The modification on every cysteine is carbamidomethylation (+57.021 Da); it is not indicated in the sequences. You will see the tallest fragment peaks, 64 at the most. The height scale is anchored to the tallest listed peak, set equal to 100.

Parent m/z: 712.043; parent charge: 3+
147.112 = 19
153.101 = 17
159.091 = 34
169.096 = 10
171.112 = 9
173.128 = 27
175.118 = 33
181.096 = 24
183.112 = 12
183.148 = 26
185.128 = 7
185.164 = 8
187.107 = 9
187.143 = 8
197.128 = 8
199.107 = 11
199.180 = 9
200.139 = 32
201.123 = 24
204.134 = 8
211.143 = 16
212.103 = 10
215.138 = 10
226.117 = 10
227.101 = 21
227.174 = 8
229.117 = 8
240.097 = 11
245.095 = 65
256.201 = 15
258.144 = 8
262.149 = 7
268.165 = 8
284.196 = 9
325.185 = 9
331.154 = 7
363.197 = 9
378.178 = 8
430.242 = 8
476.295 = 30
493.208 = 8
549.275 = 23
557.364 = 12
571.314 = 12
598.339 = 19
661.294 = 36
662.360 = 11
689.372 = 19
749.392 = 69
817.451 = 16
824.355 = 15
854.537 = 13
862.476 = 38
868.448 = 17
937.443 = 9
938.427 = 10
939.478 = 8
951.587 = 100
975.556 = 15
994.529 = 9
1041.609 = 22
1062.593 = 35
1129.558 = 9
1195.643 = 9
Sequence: QQSSKPESTVSLLSLWTSR (prob. 99%)
PTMs: none
Calculated monoisotopic mass: 2133.1066 Da
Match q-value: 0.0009
Source protein: Conserved oligomeric Golgi complex subunit 8 (PHATRDRAFT_43008, B7FQB5)
Position in protein: 324-342
Organism: Phaeodactylum tricornutum
Identified fragments:
m/z 159.09: W immonium
m/z 175.12: y1
m/z 240.10: b2-17
m/z 262.15: y2
m/z 363.20: y3
m/z 549.28: y4
m/z 662.36: y5
m/z 749.39: y6
m/z 862.48: y7
m/z 975.56: y8
m/z 994.53: y18-18(2+)
m/z 1062.59: y9

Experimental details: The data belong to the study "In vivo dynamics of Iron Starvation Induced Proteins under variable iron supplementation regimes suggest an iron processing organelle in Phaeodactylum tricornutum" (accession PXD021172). Sample species: Phaeodactylum tricornutum. Conditions of this sample: material: cells. Digestion enzyme: trypsin. Recorded on Q Exactive Plus.